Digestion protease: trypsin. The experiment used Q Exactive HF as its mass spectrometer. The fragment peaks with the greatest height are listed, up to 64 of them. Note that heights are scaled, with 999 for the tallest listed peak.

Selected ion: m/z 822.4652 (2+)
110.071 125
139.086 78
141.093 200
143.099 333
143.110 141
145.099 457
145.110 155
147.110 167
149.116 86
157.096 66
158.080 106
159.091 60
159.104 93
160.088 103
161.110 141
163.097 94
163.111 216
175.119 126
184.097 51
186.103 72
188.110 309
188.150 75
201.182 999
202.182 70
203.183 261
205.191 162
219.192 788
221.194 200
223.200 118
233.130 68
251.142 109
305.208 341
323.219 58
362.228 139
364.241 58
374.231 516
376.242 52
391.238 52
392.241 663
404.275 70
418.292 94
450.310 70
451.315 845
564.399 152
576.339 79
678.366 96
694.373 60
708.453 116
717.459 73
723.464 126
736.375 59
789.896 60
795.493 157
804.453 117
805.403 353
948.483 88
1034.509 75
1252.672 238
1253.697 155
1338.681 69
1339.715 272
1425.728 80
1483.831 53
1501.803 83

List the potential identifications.
(+304.21)-SPSSWSGSIK(+304.21) 99%

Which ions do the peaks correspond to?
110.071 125 ?
139.086 78 ?
141.093 200 ?
143.099 333 ?
143.110 141 ?
145.099 457 ?
145.110 155 ?
147.110 167 ?
149.116 86 ?
157.096 66 ?
158.080 106 ?
159.091 60 imm W
159.104 93 ?
160.088 103 ?
161.110 141 ?
163.097 94 ?
163.111 216 ?
175.119 126 ?
184.097 51 ?
186.103 72 ?
188.110 309 ?
188.150 75 ?
201.182 999 ?
202.182 70 ?
203.183 261 ?
205.191 162 ?
219.192 788 ?
221.194 200 ?
223.200 118 ?
233.130 68 ?
251.142 109 ?
305.208 341 cleaved tag
323.219 58 ?
362.228 139 ?
364.241 58 a1
374.231 516 ?
376.242 52 ?
391.238 52 ?
392.241 663 b1
404.275 70 ?
418.292 94 ?
450.310 70 ?
451.315 845 y1
564.399 152 y2
576.339 79 ?
678.366 96 ?
694.373 60 ?
708.453 116 y4
717.459 73 ?
723.464 126 ?
736.375 59 ?
789.896 60 ?
795.493 157 y5
804.453 117 ?
805.403 353 ?
948.483 88 ?
1034.509 75 ?
1252.672 238 y9
1253.697 155 ?
1338.681 69 ?
1339.715 272 ?
1425.728 80 ?
1483.831 53 ?
1501.803 83 ?

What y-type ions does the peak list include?
y1, y2, y4, y5 and y9.

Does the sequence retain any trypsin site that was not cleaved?
None were missed.